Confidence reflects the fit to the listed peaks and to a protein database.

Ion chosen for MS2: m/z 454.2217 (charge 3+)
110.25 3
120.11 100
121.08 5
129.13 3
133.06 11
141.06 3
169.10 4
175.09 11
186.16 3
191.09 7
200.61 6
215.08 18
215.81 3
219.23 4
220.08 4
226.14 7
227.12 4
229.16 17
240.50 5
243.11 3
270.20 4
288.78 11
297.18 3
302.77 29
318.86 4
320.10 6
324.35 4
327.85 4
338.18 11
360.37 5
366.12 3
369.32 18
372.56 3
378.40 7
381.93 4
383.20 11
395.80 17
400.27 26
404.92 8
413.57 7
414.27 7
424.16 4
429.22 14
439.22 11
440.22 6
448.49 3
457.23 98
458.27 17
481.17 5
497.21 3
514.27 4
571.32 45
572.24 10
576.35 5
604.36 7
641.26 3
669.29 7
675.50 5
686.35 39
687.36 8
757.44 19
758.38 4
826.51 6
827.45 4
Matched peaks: 120.11 is imm. F | 129.13 is a1 | 175.09 is y1 | 229.16 is b3^2 | 302.77 is b4^2 | 320.10 is b2 | 338.18 is b5^2 | 383.20 is y3-NH3 | 395.80 is b6^2 | 400.27 is y3 | 429.22 is a3 | 439.22 is b3-H2O | 457.23 is b3 | 458.27 is b3 M+1 | 514.27 is y4 | 571.32 is y5 | 572.24 is y5 M+1 | 604.36 is b4 | 675.50 is b5 | 686.35 is y6 | 687.36 is y6 M+1 | 757.44 is y7 | 758.38 is y7 M+1
Suggested sequence: RYHFAN(+0.98)GNPQR (confidence 0.99)
Intensity explained: 69%; Backbone bonds with an ion: 8 of 10; Neutral mass: 1359.643 Da

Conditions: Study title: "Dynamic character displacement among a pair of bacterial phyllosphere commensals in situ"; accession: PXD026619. Species in the dataset: Rhizobium sp. Leaf68 and Sphingomonas sp. Leaf257. The proteins were cleaved with trypsin. Instrument and fragmentation method: Orbitrap Fusion, HCD. The fragment scans are low resolution (about ±0.5 m/z).